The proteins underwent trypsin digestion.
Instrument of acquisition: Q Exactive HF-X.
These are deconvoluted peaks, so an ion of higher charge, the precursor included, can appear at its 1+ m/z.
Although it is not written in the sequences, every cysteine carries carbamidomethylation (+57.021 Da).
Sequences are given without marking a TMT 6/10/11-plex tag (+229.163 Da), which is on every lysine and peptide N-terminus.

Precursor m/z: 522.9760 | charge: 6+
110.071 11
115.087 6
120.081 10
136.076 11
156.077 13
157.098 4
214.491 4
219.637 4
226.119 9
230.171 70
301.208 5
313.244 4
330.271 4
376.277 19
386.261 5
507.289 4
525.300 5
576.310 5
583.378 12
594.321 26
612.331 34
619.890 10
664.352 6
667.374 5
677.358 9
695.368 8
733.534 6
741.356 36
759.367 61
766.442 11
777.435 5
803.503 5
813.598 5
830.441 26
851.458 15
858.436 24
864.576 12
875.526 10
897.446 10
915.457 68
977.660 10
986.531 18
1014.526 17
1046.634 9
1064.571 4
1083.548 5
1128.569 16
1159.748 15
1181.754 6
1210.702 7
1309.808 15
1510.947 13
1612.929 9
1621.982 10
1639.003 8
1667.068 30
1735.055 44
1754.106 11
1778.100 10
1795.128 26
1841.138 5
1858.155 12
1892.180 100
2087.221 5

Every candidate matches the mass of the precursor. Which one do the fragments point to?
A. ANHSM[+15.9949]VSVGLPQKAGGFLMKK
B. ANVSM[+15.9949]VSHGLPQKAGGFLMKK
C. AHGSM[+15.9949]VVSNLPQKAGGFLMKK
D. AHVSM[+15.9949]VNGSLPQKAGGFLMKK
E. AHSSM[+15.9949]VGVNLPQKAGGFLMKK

E, which is AHSSM[+15.9949]VGVNLPQKAGGFLMKK. Tally of matched b and y ions: 12 for A, 12 for B, 14 for C, 14 for D and 19 for E.

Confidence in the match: secure, 99%
Fragment annotation: 110.071: imm(H), 120.081: imm(F), 157.098: internal-VG, 219.637: b2²⁺, 226.119: internal-PQ, 230.171: whole tag, 301.208: b1, 376.277: y1, 507.289: b3-H2O, 525.300: b3, 583.378: internal-PQK, 594.321: b4-H2O, 612.331: b4, 619.890: y7²⁺, 695.368: b5-CH4SO, 733.534: y2, 741.356: b5-H2O, 759.367: b5, 830.441: a6, 851.458: b7-CH4SO, 858.436: b6, 864.576: y3, 897.446: b7-H2O, 915.457: b7, 977.660: y4, 986.531: a8, 1014.526: b8, 1064.571: b9-CH4SO, 1128.569: b9, 1181.754: y6, 1309.808: y8, 1667.068: y9, 1778.100: y10-NH3, 1795.128: y10, 1892.180: y11